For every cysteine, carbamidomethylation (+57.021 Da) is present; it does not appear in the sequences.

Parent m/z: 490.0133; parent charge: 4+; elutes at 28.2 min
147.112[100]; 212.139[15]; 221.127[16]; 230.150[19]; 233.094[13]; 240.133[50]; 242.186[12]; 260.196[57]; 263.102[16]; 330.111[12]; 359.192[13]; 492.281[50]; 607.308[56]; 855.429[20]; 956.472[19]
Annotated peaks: [(147.112, "y1"), (260.196, "y2"), (607.308, "y5"), (492.281, "y4"), (855.429, "y7"), (956.472, "y8"), (230.150, "b2"), (263.102, "int. FD"), (212.139, "b2-H2O"), (359.192, "b3"), (233.094, "int. TM"), (242.186, "y2-H2O")]
Proposed peptide: TKEKSDAIKTTFDTMLK
Match confidence: 99%
Modified residues: none
Precursor error: +0.2 ppm
Intensity explained: 83%
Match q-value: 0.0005
Protein: Venom Protein (A0A646QC78)
Location: 153-169
Neutral mass: 1956.024 Da
Order taken from the database: T1-K2, K4-K9, T11-F12, T14-M15

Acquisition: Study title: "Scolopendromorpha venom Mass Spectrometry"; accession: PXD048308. The sample: organism: Hemiscolopendra marginata; material: whole venom; extract: tryptic digest with spiked E. coli protein standards. Proteins were cut into peptides with trypsin. The data come from Q Exactive HF.